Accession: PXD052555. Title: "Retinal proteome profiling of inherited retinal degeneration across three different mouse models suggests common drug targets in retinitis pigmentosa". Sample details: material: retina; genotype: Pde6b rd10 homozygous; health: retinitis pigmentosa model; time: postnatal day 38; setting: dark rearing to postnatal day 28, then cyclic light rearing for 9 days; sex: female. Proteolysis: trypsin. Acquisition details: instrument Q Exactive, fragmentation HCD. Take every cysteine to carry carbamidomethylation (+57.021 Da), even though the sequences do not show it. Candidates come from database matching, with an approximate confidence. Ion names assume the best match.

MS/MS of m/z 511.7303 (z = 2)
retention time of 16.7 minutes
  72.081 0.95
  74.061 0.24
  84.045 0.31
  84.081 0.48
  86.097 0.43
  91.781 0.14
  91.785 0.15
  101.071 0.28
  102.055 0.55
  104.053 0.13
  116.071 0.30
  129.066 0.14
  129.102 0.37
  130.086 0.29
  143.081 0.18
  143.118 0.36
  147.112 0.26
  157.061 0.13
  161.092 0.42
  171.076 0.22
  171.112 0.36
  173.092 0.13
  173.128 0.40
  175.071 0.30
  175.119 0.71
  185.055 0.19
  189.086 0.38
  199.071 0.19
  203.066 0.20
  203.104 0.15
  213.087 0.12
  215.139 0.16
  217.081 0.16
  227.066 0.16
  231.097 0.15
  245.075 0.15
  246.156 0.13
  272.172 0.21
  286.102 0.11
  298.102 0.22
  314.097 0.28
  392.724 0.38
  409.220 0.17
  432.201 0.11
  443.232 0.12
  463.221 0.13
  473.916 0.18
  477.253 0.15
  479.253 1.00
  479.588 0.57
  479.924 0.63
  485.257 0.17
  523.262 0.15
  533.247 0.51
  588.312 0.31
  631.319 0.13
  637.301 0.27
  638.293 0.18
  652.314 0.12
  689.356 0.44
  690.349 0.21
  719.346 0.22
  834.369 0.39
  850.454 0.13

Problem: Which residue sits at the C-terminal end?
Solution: Arginine (R).

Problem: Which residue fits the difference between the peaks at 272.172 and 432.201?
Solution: Subtraction gives 160.029, which matches the residue mass of cysteine (C) with carbamidomethylation (160.031).

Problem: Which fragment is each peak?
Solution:
y1: 175.119
y2: 272.172
y3: 432.201
y4: 533.247
y6: 719.346
y7: 834.369
b2: 189.086
b2-H2O: 171.076
b3-H2O: 286.102
a2: 161.092
imm. V: 72.081
imm. T: 74.061

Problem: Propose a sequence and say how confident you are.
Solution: STDSVTCPR
Probability correct: 99%
Alternatives: none

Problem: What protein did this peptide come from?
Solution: CD177 antigen (Cd177, Q8R2S8), residues 717 to 725.

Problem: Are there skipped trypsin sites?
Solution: Zero.